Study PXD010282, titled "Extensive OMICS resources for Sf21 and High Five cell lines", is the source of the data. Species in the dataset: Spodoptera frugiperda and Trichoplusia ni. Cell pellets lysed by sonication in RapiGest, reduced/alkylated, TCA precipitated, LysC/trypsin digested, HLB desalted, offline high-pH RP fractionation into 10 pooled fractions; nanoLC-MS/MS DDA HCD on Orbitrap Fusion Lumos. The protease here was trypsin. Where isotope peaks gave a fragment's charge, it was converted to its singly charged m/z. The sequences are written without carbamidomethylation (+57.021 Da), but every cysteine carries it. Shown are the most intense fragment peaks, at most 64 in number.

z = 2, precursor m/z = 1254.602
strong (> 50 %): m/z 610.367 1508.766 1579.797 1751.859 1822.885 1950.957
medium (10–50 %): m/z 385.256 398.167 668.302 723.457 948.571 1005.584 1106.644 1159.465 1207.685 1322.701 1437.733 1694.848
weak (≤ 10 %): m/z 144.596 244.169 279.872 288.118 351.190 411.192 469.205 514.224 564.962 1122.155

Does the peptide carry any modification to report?
No modification to report.

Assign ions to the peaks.
- y3 +PLR, 385.256
- y5 +PQ, 610.367
- y6 +L, 723.457
- y8 +PQ, 948.571
- y9 +G, 1005.584
- y10 +T, 1106.644
- y11 +T, 1207.685
- y12 +D, 1322.701
- y13 +D, 1437.733
- y14 +A, 1508.766
- y15 +A, 1579.797
- y16 +D, 1694.848
- y17 +G, 1751.859
- y18 +A, 1822.885
- y20 +GA, 1950.957
- b6-18, 469.205
- b9-18, 668.302
- internal-ASE, 288.118

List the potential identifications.
AASEAGAGAAGDAADDTTGPQLPQPLR
Assignment confidence: near certain, 99%

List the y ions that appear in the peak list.
y3, y5, y6, y8, y9, y10, y11, y12, y13, y14, y15, y16, y17, y18 and y20.

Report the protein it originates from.
non-specific serine/threonine protein kinase (LOC113492605, A0A7E5VCE9, Trichoplusia ni), residues 320 to 346.

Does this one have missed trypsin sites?
No.

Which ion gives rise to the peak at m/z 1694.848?
The peak at m/z 1694.848 is the ion y16, which here means the last 16 residues (DAADDTTGPQLPQPLR), charge 1+.